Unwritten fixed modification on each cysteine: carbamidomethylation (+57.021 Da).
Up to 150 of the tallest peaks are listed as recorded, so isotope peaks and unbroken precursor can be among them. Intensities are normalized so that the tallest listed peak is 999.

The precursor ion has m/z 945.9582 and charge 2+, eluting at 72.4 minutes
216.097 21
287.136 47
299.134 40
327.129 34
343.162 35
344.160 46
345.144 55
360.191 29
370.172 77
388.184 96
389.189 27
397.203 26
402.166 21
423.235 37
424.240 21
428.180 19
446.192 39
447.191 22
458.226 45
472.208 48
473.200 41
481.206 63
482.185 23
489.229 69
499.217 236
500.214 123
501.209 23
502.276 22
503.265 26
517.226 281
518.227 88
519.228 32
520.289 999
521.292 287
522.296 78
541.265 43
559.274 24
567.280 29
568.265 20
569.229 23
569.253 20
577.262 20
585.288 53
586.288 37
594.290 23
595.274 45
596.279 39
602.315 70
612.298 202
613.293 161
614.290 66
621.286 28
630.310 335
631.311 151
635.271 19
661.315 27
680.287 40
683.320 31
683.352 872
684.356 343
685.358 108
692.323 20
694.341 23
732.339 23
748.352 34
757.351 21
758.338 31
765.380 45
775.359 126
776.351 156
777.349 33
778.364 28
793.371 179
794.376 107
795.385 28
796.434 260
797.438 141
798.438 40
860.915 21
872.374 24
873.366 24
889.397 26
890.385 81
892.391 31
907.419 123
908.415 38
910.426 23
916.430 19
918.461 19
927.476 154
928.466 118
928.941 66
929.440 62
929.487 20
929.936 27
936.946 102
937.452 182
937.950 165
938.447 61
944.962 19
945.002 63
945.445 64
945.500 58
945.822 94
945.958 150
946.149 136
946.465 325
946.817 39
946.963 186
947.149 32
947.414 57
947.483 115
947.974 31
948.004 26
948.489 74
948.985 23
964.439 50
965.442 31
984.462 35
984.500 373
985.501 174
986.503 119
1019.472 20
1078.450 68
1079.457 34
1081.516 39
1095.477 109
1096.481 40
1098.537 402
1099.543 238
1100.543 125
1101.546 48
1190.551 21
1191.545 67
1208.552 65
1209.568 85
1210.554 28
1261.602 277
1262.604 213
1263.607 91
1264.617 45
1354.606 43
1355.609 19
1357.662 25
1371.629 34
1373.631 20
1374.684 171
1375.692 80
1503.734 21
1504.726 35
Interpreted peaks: int TN at 216.097; b3+ at 287.136; int NTE-H2O at 327.129; int NTE at 345.144; a4+ at 360.191; b4-H2O+ at 370.172; b4+ at 388.184; b4+ 13C at 389.189; y3+ at 423.235; y3+ 13C at 424.240; int NTEL at 458.226; a5+ at 489.229; b5-H2O+ at 499.217; y4-H2O+ at 502.276; y4-NH3+ at 503.265; b5+ at 517.226; b5+ 13C at 518.227; b5+ 13C2 at 519.228; y4+ at 520.289; y4+ 13C at 521.292; y4+ 13C2 at 522.296; y9-NH3++ at 541.265; a6+ at 602.315; b6-H2O+ at 612.298; b6+ at 630.310; b6+ 13C at 631.311; y5+ at 683.352; y5+ 13C at 684.356; y5+ 13C2 at 685.358; a7+ at 765.380; b7-H2O+ at 775.359; b7-NH3+ at 776.351; b7-NH3+ 13C at 777.349; b7+ at 793.371; b7+ 13C at 794.376; b7+ 13C2 at 795.385; y6+ at 796.434; y6+ 13C at 797.438; y6+ 13C2 at 798.438; b8-H2O+ at 889.397; b8-NH3+ at 890.385; b8+ at 907.419; b8+ 13C at 908.415; y7+ at 927.476; prec-H2O++ at 936.946; prec-NH3++ at 937.452; prec-NH3++ 13C at 937.950; prec-NH3++ 13C2 at 938.447; prec++ at 945.958; prec++ 13C at 946.465; prec++ 13C2 at 946.963; b9+ at 964.439; b9+ 13C at 965.442; y8+ at 984.500; y8+ 13C at 985.501; y8+ 13C2 at 986.503; b10-NH3+ at 1078.450; b10-NH3+ 13C at 1079.457; y9-NH3+ at 1081.516; b10+ at 1095.477; b10+ 13C at 1096.481; y9+ at 1098.537; y9+ 13C at 1099.543; y9+ 13C2 at 1100.543; y9+ 13C3 at 1101.546; b11-H2O+ at 1190.551; b11-NH3+ at 1191.545; b11+ at 1208.552; y10+ at 1261.602; y10+ 13C at 1262.604; y10+ 13C2 at 1263.607; y10+ 13C3 at 1264.617; b12-NH3+ at 1354.606; b12-NH3+ 13C at 1355.609; y11-NH3+ at 1357.662; b12+ at 1371.629; y11+ at 1374.684; y11+ 13C at 1375.692; y12+ at 1503.734; y12+ 13C at 1504.726
Best candidate: ATNTELYNGMIYPFTR (99%)
Molecular formula: C85H127N21O26S | Calculated monoisotopic mass: 1889.8982 Da | Precursor error: +1.9 ppm | Matched intensity: 78% | Bond coverage: 11 of 15 | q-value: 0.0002 | Measured neutral mass: 1889.902 Da | Cleavage: one end was not made by the enzyme

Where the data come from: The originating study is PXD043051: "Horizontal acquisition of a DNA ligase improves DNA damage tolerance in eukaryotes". The sample was taken from Adineta vaga. Experimental condition: material: whole animal soluble protein extract. Proteins were subjected to digestion with trypsin. These spectra were measured on timsTOF Pro.